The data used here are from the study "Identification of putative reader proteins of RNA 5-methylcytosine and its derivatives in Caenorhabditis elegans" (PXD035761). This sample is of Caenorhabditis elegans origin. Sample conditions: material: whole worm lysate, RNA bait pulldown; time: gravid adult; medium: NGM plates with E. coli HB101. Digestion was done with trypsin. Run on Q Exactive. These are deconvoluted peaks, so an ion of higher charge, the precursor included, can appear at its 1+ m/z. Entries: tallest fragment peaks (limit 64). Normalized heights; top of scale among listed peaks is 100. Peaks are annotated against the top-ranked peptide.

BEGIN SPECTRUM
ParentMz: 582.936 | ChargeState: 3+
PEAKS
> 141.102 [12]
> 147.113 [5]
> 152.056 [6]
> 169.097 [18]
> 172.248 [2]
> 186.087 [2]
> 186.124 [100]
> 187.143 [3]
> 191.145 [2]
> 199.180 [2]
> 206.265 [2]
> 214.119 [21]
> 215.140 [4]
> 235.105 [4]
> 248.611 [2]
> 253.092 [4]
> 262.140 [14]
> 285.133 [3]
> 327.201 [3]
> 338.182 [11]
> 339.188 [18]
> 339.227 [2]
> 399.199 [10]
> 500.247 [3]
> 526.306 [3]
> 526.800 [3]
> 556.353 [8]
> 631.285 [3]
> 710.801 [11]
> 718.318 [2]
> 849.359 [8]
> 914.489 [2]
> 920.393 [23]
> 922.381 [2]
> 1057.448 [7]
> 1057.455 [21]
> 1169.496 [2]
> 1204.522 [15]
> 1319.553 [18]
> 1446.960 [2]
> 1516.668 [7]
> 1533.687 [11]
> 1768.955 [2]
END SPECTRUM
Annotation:
y1	147.11
y2	262.14
y3	399.20
y4	500.25
y5	631.29
y6	718.32
y7	849.36
y8	920.39
y9	1057.46
y10	1204.52
y11	1319.55
y12++	710.80
y13	1533.69
b2	214.12
b3	327.20
y13-NH3	1516.67
a2	186.12
internal LT-CO	187.14
internal LT	215.14
internal HD	253.09
internal FH	285.13
Candidates:
  NVLTN[Deamidated]FHAMSMTHDK (prob. 0.98)
Modified residues: deamidation on N5
Chemical formula: C74H115N21O24S2
Calculated monoisotopic mass: 1745.7865 Da
Bonds covered: 13 of 14
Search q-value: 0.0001
Source protein: Small ribosomal subunit protein eS1 (rps-3A, P48154)
Protein positions: 93-107
Protein's organism: Caenorhabditis elegans
Neutral mass: 1745.786 Da
Order taken from the database: N1-V2